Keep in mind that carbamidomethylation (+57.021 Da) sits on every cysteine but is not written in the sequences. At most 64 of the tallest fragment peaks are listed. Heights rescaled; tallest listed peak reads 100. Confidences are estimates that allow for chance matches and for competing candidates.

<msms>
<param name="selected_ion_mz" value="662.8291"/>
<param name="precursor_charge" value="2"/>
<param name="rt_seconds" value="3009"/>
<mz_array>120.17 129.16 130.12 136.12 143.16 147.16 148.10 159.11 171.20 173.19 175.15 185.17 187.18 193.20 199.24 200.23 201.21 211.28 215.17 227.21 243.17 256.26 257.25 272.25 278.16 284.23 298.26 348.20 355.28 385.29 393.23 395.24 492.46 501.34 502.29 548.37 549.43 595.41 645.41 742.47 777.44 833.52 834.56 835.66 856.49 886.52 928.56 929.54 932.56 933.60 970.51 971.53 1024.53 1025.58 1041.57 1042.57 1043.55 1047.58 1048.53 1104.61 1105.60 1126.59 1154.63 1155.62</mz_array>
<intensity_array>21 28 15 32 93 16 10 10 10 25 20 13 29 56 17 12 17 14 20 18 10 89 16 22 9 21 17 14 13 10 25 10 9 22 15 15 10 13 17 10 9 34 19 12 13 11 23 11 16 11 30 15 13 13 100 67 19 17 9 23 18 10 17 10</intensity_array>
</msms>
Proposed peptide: unassigned
Observed mass: 1323.644 Da

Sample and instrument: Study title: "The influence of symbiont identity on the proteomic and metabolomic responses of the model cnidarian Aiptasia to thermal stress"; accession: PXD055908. Sample species: Exaiptasia diaphana. Conditions of this sample: material: host tissue fraction (symbionts removed). Cleavage enzyme: trypsin. Fragmentation was carried out by HCD, with Orbitrap Fusion Lumos as the instrument. Expect fragment mass errors of up to 0.5 m/z.